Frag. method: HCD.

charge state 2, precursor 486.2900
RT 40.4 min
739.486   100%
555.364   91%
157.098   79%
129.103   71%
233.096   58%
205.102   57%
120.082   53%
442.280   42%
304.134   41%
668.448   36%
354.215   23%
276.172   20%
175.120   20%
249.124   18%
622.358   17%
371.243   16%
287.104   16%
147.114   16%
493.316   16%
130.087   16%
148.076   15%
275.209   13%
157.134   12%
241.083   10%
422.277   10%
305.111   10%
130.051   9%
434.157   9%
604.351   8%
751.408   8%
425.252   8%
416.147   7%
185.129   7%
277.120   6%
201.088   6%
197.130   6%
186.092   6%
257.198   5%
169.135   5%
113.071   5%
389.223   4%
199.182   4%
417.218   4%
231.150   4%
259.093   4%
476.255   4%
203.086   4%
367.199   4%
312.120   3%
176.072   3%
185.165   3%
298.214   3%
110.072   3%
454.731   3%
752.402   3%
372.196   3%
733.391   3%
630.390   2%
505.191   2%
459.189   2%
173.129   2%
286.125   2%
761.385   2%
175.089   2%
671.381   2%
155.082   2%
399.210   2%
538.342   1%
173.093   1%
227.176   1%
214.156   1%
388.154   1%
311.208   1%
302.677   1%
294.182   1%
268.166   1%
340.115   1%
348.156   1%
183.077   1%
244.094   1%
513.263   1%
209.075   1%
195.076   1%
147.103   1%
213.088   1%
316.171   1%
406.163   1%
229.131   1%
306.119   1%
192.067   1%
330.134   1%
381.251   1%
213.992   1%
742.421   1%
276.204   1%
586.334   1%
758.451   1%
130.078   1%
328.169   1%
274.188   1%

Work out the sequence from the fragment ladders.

The precursor appears at m/z 486.2900 with charge 2+; its neutral mass is 970.565 Da.

y ions, from the C-terminus, starting at water plus a proton (19.018):
y1 175.120: +156.102 = R
y2 274.188: +99.068 = V
y3 371.243: +97.055 = P
y4 442.280: +71.037 = A
y5 555.364: +113.084 = L/I
y6 668.448: +113.084 = L/I
y7 739.486: +71.038 = A
End of the y ladder to MH+: 232.09 = a gap that may be M + T (this step gives no order)

b series, N-terminal end first, starting from the mass of a proton (1.007):
b2 233.096: +232.089 = a gap that may be M + T (this step gives no order)
b3 304.134: +71.038 = A
b4 417.218: +113.084 = L/I

So far the sequence reads <gap 232.089>ALLAPVR, with masses in place of the unread parts. Read L as L or I.

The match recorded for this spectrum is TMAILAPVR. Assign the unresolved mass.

TM accounts for the 232.089 gap (calc. 232.088).
Peptide mass: 970.563 Da (calculated).

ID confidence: near certain
Interpreted peaks: y1 = 175.120 | y2 = 274.188 | y3 = 371.243 | y4 = 442.280 | y5 = 555.364 | y6 = 668.448 | y7 = 739.486 | b2 = 233.096 | b3 = 304.134 | b4 = 417.218 | y3-NH3 = 354.215 | y4-NH3 = 425.252 | y5-NH3 = 538.342 | b3-H2O = 286.125 | b4-H2O = 399.210 | a2 = 205.102 | a4 = 389.223 | int AI-CO = 157.134 | int PV-CO = 169.135 | int MA-CO = 175.089 | int AI = 185.129 | int PV = 197.130 | int IL-CO = 199.182 | int MA = 203.086 | int IL = 227.176 | int APV = 268.166 | int AIL = 298.214 | int MAI = 316.171 | int LAPV = 381.251